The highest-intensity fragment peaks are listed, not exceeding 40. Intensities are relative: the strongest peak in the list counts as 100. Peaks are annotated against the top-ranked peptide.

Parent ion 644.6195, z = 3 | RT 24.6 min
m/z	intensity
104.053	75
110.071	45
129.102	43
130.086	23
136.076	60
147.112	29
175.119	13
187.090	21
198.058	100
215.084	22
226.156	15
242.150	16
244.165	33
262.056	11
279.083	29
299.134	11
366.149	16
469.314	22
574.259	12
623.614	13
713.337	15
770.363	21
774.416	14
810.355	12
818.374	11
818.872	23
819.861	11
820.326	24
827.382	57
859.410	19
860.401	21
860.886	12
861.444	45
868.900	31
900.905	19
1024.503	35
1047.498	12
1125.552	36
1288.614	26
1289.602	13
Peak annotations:
147.11: y1
774.42: y6
861.44: y7
1024.50: y8
1125.55: y9
1288.61: y10
713.34: y11^2
770.36: y13^2
827.38: y14^2
900.91: y15^2
279.08: b2
129.10: y1-H2O
130.09: y1-NH3
818.37: y14-H2O^2
818.87: y14-NH3^2
868.90: y15-CH4SO^2
215.08: b2-CH4SO
820.33: b14-NH3^2
366.15: int NGGH
104.05: immonium M
110.07: immonium H
136.08: immonium Y
Likeliest peptide: MM(ox)NGGHYTYSENRVEK (0.95)
Modified residues: oxidation on M2; Molecular formula: C80H122N24O28S2; Mass error: +3.4 ppm; Backbone bonds with an ion: 10 of 15; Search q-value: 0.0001; Source protein: Parkinson disease protein 7 (PARK7, Q99497); Location: 133-148; Protein's organism: Homo sapiens; Neutral mass: 1930.837 Da

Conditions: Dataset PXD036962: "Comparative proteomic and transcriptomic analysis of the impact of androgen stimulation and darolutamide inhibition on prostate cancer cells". The sample comes from Homo sapiens. The sample: strain: VCaP; material: prostate cancer cell line. Proteins were cut into peptides with trypsin. The fragmentation method was HCD, and the measurements were made on Q Exactive Plus.